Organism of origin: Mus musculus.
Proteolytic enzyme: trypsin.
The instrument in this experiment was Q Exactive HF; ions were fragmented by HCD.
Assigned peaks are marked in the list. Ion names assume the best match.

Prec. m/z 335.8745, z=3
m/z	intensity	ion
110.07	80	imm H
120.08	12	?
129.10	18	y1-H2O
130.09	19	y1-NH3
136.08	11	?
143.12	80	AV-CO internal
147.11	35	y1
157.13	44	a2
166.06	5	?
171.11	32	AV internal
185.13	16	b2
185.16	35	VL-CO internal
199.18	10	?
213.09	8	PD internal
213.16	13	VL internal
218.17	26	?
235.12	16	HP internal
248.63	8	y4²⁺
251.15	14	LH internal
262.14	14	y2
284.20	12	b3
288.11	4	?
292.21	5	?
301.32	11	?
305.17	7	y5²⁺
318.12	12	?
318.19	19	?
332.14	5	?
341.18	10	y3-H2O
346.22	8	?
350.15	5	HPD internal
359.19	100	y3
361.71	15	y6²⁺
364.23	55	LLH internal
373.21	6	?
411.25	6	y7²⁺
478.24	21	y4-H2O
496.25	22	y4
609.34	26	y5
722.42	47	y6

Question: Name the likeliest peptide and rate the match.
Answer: LAVLLHPDK
Match probability: 99%

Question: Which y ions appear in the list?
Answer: y1, y2, y3, y4, y5, y6 and y7.

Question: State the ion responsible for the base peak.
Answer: That's y3 at m/z 359.19, in other words the last 3 residues (PDK), charge 1+.

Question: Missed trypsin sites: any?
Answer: Missed cleavages: none.

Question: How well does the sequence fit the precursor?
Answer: Since the calculated m/z is 335.8746, the error works out to -0.2 ppm.